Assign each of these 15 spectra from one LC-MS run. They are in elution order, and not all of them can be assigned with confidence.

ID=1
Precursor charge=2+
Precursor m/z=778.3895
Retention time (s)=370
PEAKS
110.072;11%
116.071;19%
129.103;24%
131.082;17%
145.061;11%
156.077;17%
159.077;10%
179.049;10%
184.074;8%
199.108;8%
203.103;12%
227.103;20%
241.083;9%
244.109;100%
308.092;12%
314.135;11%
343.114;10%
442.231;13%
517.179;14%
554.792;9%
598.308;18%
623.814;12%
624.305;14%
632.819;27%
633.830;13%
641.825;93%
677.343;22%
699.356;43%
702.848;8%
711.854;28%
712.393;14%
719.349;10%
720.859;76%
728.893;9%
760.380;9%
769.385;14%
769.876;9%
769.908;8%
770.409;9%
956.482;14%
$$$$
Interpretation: SAPESKHKSSLNSSP, probable
Theoretical neutral mass: 1554.7638 Da
Mass error: +0.4 ppm
Cleavages seen: 5 of 14
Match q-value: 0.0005
Protein: Dolichyl-diphosphooligosaccharide--protein glycosyltransferase subunit STT3B (Stt3b, Q3TDQ1)
Location: 5-19
Organism: Mus musculus
Fragment ions: 110.07 immonium H | 116.07 y1 | 131.08 a2 | 159.08 b2 | 199.11 internal PE-CO | 203.10 y2 | 227.10 internal PE | 314.14 internal PES | 442.23 internal PESK | 633.83 b12++ | 641.83 y12-H2O++ | 677.34 b13++ | 699.36 y13++ | 711.85 b14-H2O++ | 719.35 b7-H2O | 720.86 b14++ | 769.39 parent-H2O++ | 769.88 parent-NH3++ | 956.48 y9

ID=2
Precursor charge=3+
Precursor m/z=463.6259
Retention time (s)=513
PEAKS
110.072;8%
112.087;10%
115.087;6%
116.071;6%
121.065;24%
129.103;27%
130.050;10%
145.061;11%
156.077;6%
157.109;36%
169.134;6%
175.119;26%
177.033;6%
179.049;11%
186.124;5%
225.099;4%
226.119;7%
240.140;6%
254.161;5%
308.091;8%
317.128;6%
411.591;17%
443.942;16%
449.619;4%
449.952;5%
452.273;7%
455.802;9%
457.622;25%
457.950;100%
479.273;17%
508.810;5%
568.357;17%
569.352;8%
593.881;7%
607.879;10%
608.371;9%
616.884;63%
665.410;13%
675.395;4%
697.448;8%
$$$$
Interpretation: RPPQPVKGRVVR, secure
Theoretical neutral mass: 1387.8524 Da
Mass error: +2.5 ppm
Cleavages seen: 6 of 11
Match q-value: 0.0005
Protein: Carbonic anhydrase 3 (Ca3, P16015)
Location: 245-256
Organism: Mus musculus
Fragment ions: 112.09 immonium R-NH3 | 157.11 y1-H2O | 175.12 y1 | 186.12 internal KG | 226.12 internal PQ | 240.14 b4++ | 254.16 b2 | 411.59 y11+++ | 455.80 y8++ | 457.62 parent-H2O+++ | 457.95 parent-NH3+++ | 479.27 b4 | 508.81 b9++ | 568.36 y10++ | 569.35 y5-NH3 | 607.88 b11++ | 608.37 y11-NH3++ | 616.88 y11++ | 675.40 b6 | 697.45 y6-NH3

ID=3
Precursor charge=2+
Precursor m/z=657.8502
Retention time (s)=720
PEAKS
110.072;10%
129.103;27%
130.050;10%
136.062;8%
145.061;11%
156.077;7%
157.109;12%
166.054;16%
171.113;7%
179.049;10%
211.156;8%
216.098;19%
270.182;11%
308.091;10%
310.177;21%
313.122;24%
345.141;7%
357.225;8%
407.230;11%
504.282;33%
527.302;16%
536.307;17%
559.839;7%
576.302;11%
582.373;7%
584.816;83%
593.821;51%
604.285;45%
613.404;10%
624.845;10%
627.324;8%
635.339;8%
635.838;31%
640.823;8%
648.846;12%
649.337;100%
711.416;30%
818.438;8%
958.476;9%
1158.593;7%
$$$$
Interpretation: RVTPKEWRDQ, secure
Theoretical neutral mass: 1313.6840 Da
Mass error: +1.4 ppm
Cleavages seen: 6 of 9
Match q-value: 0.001
Protein: Cytochrome c oxidase subunit 7B, mitochondrial (Cox7b, P56393)
Location: 71-80
Organism: Mus musculus
Fragment ions: 130.05 y1-NH3 | 357.23 b3 | 527.30 b8++ | 576.30 b9-NH3++ | 582.37 b5 | 584.82 b9++ | 604.29 y4 | 648.85 parent-H2O++ | 649.34 parent-NH3++ | 711.42 b6 | 958.48 y7 | 1158.59 y9

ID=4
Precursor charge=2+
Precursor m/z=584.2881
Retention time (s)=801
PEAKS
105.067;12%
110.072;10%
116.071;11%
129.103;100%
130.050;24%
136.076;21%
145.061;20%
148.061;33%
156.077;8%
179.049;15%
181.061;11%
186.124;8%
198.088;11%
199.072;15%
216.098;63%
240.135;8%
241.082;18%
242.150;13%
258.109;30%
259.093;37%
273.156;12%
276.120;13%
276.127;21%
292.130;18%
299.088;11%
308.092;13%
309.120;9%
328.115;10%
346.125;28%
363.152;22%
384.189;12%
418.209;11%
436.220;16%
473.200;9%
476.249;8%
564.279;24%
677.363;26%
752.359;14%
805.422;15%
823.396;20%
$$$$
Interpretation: SGKYQLQSQE, secure
Theoretical neutral mass: 1166.5568 Da
Mass error: +4.2 ppm
Cleavages seen: 8 of 9
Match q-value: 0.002
Protein: Fatty acid-binding protein, liver (Fabp1, P12710)
Location: 4-13
Organism: Mus musculus
Fragment ions: 130.05 y1-H2O | 136.08 immonium Y | 145.06 b2 | 148.06 y1 | 186.12 internal GK | 198.09 internal QS-H2O | 216.10 internal QS | 242.15 internal QL | 258.11 y2-H2O | 259.09 y2-NH3 | 273.16 b3 | 276.12 y2 | 292.13 internal YQ | 346.13 y3-NH3 | 363.15 y3 | 418.21 b4-H2O | 436.22 b4 | 473.20 y4-H2O | 564.28 b5 | 677.36 b6 | 805.42 b7

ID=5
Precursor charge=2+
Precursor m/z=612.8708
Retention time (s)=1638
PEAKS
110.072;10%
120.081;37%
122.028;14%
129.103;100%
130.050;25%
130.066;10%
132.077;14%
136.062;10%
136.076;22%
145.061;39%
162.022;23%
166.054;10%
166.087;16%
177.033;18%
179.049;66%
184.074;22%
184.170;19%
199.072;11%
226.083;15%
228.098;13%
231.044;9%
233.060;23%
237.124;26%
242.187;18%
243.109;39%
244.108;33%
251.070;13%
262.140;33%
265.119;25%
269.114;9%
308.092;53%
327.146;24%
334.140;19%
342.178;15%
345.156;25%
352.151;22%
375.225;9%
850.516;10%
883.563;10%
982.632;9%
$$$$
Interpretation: NQVKAPLVLKD, probable
Theoretical neutral mass: 1223.7238 Da
Mass error: +2.7 ppm
Cleavages seen: 4 of 10
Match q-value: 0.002
Protein: Parkinson disease protein 7 homolog (Park7, Q99LX0)
Location: 179-189
Organism: Mus musculus
Fragment ions: 226.08 b2-NH3 | 243.11 b2 | 262.14 y2 | 342.18 b3 | 375.23 y3 | 850.52 b8 | 883.56 y8 | 982.63 y9

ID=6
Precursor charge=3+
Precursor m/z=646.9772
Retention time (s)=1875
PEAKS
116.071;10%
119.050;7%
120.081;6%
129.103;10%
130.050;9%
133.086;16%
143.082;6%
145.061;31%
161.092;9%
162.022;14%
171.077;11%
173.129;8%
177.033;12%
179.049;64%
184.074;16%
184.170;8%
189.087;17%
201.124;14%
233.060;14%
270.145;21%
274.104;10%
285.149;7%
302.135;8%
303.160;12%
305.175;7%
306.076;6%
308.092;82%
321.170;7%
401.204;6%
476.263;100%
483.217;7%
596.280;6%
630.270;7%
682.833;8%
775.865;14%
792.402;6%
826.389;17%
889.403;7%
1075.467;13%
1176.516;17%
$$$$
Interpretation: STVTGESGSADTVRDPRGF, probable
Theoretical neutral mass: 1937.9079 Da
Mass error: +1.0 ppm
Cleavages seen: 5 of 18
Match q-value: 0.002
Protein: Catalase (Cat, P24270)
Location: 114-132
Organism: Mus musculus
Fragment ions: 120.08 immonium F | 161.09 a2 | 171.08 b2-H2O | 189.09 b2 | 270.15 b3-H2O | 274.10 internal GES | 476.26 y4 | 682.83 y13++ | 775.87 y15++ | 826.39 y16++

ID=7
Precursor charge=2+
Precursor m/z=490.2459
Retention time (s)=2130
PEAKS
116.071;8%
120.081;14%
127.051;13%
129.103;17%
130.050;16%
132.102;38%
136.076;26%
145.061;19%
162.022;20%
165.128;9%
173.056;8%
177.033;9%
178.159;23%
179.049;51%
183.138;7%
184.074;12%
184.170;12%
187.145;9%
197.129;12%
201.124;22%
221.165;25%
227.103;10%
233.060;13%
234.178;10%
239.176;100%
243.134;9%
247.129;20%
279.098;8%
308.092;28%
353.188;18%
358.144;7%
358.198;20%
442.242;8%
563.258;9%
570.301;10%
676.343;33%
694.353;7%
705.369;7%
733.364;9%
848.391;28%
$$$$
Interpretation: GDIRQYDI, secure
Theoretical neutral mass: 978.4771 Da
Mass error: +0.2 ppm
Cleavages seen: 6 of 7
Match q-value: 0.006
Fragment ions: 132.10 y1 | 136.08 immonium Y | 145.06 a2 | 173.06 b2 | 247.13 y2 | 442.24 b4 | 563.26 internal RQYD | 570.30 b5 | 676.34 y5-H2O | 694.35 y5 | 705.37 a6 | 733.36 b6 | 848.39 b7

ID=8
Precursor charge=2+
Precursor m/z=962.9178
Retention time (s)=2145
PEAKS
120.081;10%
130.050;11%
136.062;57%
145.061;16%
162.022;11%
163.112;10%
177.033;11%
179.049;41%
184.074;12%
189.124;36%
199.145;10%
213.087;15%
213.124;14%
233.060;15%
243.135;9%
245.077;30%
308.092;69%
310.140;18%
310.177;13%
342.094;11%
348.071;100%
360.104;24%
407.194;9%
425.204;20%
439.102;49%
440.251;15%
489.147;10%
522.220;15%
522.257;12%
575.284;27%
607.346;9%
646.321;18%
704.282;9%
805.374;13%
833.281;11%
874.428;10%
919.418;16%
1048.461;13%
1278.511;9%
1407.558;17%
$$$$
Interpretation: ETPPPPGEAGSEEDDEVVA, uncertain
Fragment ions: 189.12 y2 | 213.09 b2-H2O | 310.14 b3-H2O | 407.19 b4-H2O | 425.20 b4 | 522.26 b5 | 805.37 b8

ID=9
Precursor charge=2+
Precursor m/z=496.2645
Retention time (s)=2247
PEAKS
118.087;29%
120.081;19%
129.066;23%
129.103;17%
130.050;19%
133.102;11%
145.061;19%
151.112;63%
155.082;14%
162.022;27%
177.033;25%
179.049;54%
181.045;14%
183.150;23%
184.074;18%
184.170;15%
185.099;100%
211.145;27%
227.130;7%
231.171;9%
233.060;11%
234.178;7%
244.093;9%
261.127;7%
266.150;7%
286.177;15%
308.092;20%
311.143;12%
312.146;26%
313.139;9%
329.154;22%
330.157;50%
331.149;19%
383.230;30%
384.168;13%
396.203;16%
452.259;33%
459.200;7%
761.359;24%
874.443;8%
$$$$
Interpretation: AGDGFKANLV, probable
Theoretical neutral mass: 990.5134 Da
Mass error: +1.0 ppm
Cleavages seen: 4 of 9
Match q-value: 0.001
Protein: Sterol carrier protein 2 (Scp2, P32020)
Location: 427-436
Organism: Mus musculus
Fragment ions: 118.09 y1 | 120.08 immonium F | 129.07 b2 | 231.17 y2 | 244.09 b3 | 761.36 b8 | 874.44 b9

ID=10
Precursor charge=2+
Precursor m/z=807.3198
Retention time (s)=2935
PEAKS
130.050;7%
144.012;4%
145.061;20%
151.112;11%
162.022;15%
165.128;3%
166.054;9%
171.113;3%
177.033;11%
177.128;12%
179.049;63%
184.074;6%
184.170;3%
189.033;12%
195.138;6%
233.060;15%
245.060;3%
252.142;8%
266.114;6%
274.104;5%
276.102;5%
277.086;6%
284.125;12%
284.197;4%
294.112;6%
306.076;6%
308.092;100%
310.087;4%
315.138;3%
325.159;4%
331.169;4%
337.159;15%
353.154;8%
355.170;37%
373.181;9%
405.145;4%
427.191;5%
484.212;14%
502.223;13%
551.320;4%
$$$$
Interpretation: [+42.0106]-ASTADGDMGETLEQM[+15.9949], uncertain
Fragment ions: 166.05 y1 | 276.10 y2-H2O | 277.09 y2-NH3 | 284.13 b3-H2O | 294.11 y2 | 405.15 y3-H2O

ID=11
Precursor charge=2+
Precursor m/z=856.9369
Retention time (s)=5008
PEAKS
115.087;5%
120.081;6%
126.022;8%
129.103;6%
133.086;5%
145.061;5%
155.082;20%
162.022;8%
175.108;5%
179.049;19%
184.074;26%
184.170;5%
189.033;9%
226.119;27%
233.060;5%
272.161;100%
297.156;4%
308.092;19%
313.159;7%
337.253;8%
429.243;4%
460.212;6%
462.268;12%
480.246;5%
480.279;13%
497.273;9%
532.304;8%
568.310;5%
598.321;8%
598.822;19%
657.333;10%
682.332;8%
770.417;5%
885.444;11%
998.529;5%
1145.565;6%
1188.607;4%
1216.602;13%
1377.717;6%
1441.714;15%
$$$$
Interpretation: ARNLSDIDLM[+15.9949]APQPGV, secure
Theoretical neutral mass: 1711.8563 Da
Mass error: +1.7 ppm
Cleavages seen: 8 of 15
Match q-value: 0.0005
Protein: Mitochondrial import receptor subunit TOM6 homolog (Tomm6, Q9CQN3)
Location: 59-74
Organism: Mus musculus
Fragment ions: 175.11 y2 | 272.16 y3 | 297.16 internal APQ | 480.25 y5-NH3 | 497.27 y5 | 568.31 y6 | 657.33 b6 | 770.42 b7 | 885.44 b8 | 998.53 b9 | 1145.57 b10 | 1188.61 a11 | 1216.60 b11 | 1377.72 b13-CH4SO | 1441.71 b13

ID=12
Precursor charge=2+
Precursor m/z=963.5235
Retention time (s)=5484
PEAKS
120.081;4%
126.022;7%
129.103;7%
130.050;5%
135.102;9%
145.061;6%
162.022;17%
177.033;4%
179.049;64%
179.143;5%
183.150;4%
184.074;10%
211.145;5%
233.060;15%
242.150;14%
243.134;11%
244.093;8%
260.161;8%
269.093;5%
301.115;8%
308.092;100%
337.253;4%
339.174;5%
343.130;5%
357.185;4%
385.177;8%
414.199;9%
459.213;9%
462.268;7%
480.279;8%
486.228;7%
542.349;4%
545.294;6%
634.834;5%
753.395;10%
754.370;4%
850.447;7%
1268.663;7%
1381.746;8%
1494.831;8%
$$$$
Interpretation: AAIQESGVERQVLLGDQI, uncertain
Fragment ions: 242.15 y2-H2O | 243.13 y2-NH3 | 260.16 y2 | 414.20 y4-H2O | 545.29 y5 | 634.83 b12++ | 1268.66 b12 | 1381.75 b13 | 1494.83 b14

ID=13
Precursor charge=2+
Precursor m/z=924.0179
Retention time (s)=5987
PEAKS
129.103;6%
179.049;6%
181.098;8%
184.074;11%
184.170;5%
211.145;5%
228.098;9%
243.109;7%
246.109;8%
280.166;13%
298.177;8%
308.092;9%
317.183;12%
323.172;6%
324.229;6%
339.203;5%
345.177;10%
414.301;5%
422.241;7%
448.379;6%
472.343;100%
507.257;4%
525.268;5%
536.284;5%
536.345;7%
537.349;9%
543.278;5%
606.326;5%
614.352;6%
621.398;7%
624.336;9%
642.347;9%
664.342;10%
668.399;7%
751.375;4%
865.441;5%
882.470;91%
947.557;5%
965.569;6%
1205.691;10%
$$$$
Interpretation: STGVPTVPLLPPQVNQSL, probable
Theoretical neutral mass: 1846.0200 Da
Mass error: +0.7 ppm
Cleavages seen: 5 of 17
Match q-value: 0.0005
Protein: Golgi reassembly-stacking protein 2 (Gorasp2, Q99JX3)
Location: 273-290
Organism: Mus musculus
Fragment ions: 228.10 b3-H2O | 246.11 b3 | 280.17 internal VPT-H2O | 298.18 internal VPT | 317.18 a4 | 323.17 internal PPQ | 324.23 internal PLL | 345.18 b4 | 422.24 internal PPQV | 525.27 b6-H2O | 536.28 internal PPQVN | 543.28 b6 | 614.35 a7 | 621.40 internal PTVPLL | 624.34 b7-H2O | 642.35 b7 | 664.34 internal PPQVNQ | 865.44 y8-NH3 | 882.47 y8 | 947.56 b10-H2O | 965.57 b10 | 1205.69 y11

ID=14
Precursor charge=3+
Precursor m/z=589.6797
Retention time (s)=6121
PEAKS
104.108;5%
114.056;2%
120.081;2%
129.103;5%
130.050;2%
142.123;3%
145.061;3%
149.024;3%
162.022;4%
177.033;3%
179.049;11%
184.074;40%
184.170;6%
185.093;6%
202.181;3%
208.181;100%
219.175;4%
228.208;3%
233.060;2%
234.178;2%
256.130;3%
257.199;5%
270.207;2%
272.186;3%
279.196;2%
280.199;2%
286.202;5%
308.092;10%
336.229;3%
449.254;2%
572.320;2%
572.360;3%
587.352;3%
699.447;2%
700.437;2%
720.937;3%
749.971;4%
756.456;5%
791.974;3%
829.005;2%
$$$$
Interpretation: [+42.0106]-AAAAASRAVGAKLGLREI, probable
Theoretical neutral mass: 1766.0163 Da
Mass error: +0.6 ppm
Cleavages seen: 6 of 17
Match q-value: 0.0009
Protein: NADH dehydrogenase [ubiquinone] 1 alpha subcomplex subunit 2 (Ndufa2, Q9CQ75)
Location: 2-19
Organism: Mus musculus
Fragment ions: 114.06 b1 | 185.09 b2 | 256.13 b3 | 587.35 y5 | 700.44 y6 | 720.94 y14++ | 756.46 y15++ | 791.97 y16++

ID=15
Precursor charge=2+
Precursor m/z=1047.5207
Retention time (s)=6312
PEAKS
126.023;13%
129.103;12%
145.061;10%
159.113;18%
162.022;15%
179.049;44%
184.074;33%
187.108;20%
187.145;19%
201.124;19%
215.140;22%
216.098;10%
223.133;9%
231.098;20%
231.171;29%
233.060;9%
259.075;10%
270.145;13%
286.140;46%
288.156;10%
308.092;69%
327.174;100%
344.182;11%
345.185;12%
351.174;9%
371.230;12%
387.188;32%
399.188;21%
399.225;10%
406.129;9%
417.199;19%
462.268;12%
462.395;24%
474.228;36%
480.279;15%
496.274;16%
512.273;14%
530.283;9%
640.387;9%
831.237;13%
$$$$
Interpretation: SVTELNGDTITNTMTLGDIV, probable
Theoretical neutral mass: 2093.0198 Da
Mass error: +3.4 ppm
Cleavages seen: 5 of 19
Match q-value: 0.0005
Protein: Fatty acid-binding protein, liver (Fabp1, P12710)
Location: 100-119
Organism: Mus musculus
Fragment ions: 159.11 a2 | 187.11 b2 | 231.17 y2 | 270.15 b3-H2O | 288.16 b3 | 399.19 b4-H2O | 417.20 b4 | 512.27 b5-H2O | 530.28 b5

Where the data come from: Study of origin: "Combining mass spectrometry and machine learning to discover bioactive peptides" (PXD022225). Derived from Mus musculus. The peptides under study were measured in the absence of a protease digestion step. How were the ions fragmented? By HCD.